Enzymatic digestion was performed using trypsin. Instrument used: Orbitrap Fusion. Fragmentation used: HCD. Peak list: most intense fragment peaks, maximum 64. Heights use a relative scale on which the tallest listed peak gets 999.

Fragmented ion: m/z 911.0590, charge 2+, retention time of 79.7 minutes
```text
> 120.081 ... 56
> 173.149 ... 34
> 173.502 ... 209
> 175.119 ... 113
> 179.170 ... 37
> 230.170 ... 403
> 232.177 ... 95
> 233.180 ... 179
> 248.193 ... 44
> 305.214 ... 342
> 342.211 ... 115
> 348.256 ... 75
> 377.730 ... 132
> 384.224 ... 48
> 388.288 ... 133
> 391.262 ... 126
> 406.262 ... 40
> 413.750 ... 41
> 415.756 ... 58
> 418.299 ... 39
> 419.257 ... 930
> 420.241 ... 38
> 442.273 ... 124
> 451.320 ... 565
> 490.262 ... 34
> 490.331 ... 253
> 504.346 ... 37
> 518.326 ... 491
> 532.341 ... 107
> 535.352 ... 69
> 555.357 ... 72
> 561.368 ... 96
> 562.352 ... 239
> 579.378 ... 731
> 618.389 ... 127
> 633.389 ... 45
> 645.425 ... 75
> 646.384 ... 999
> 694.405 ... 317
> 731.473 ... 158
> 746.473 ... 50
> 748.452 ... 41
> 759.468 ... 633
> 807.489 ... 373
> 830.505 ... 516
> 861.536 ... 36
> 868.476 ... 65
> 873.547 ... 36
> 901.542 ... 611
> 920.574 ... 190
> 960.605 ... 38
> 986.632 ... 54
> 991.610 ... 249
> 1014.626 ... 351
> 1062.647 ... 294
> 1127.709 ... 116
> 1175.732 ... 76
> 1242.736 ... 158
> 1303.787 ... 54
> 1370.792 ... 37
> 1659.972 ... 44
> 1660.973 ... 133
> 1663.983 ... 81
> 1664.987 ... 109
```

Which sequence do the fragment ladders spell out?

At charge 2+, a precursor m/z of 911.0590 gives a neutral mass of 1820.103 Da.

y series, C-terminal residue first, counted from water plus a proton (19.018):
y1 451.320: +432.302 = K(+304.21)
y2 579.378: +128.058 = Q
y3 694.405: +115.027 = D
y4 807.489: +113.084 = L/I
y5 920.574: +113.085 = L/I
y6 991.610: +71.036 = A
y7 1062.647: +71.037 = A
y8 1175.732: +113.085 = L/I
y9 1303.787: +128.055 = Q
MH+ exceeds the last y ion by 517.32, corresponding to a gap that could be G + R, or N + V, after taking off the terminal +304.21

Reading the b ions from the N-terminus, with a proton (1.007) as the start:
b1 419.257: +418.250 = N with the terminal +304.21
b2 518.326: +99.069 = V
b3 646.384: +128.058 = Q
b4 759.468: +113.084 = L/I
b5 830.505: +71.037 = A
b6 901.542: +71.037 = A
b7 1014.626: +113.084 = L/I
b8 1127.709: +113.083 = L/I
b9 1242.736: +115.027 = D
b10 1370.792: +128.056 = Q
Subtract the last b ion from the whole peptide (MH+, less water): 432.31 = K(+304.21)

The peptide (+304.21)-NVQIAAILDQK(+304.21) is the match, with a theoretical mass of 1820.102 Da. The steps do not tell L from I, so the letters chosen there are not shown by the ladders.

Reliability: 0.99
Peak labels:
* 305.214 = tag ion
* 384.224 = int(QIAA)
* 391.262 = a_1
* 419.257 = b_1
* 451.320 = y_1
* 490.331 = a_2
* 518.326 = b_2
* 561.368 = y_2-H2O
* 562.352 = y_2-NH3
* 579.378 = y_2
* 618.389 = a_3
* 646.384 = b_3
* 694.405 = y_3
* 731.473 = a_4
* 759.468 = b_4
* 807.489 = y_4
* 830.505 = b_5
* 873.547 = a_6
* 901.542 = b_6
* 920.574 = y_5
* 986.632 = a_7
* 991.610 = y_6
* 1014.626 = b_7
* 1062.647 = y_7
* 1127.709 = b_8
* 1175.732 = y_8
* 1242.736 = b_9
* 1303.787 = y_9
* 1370.792 = b_10